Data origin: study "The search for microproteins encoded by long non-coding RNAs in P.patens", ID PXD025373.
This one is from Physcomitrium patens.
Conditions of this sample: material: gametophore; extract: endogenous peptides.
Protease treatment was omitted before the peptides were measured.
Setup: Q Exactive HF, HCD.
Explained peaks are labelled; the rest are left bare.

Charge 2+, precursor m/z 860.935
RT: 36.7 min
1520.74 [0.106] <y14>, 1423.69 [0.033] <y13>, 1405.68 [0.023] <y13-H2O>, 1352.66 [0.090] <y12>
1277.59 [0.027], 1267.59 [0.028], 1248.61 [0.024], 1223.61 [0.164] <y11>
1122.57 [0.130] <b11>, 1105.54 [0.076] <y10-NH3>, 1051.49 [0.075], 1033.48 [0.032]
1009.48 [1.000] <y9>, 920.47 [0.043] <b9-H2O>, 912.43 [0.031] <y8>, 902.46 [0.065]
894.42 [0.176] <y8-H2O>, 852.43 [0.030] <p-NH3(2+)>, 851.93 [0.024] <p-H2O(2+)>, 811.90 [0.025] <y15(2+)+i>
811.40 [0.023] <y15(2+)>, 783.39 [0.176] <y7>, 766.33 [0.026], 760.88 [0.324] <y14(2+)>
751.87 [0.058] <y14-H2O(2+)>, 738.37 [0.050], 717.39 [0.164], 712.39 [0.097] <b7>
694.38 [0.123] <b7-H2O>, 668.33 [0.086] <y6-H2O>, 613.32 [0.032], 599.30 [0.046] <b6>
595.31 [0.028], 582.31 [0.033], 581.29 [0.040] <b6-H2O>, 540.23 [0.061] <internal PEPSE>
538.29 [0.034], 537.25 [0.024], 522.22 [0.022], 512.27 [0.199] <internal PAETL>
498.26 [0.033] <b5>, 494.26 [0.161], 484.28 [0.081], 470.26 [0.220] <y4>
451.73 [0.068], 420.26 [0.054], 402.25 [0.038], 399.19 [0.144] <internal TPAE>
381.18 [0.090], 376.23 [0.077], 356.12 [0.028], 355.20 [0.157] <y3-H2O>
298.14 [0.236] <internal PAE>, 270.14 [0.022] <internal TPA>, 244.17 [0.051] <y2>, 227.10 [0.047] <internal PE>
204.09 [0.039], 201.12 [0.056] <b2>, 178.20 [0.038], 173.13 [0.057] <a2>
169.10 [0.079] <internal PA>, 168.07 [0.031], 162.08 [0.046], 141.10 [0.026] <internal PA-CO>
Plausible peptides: {"VTPAETLPEPSEPEKP": 0.99}
Molecular formula: C76H121N17O28; Explained intensity: 75%; Cleavages seen: 12 of 15; Protein: Uncharacterized protein (LOC112281545, A9TQB2); Residues: 177-192; Organism: Physcomitrium patens; Precursor neutral mass: 1719.855 Da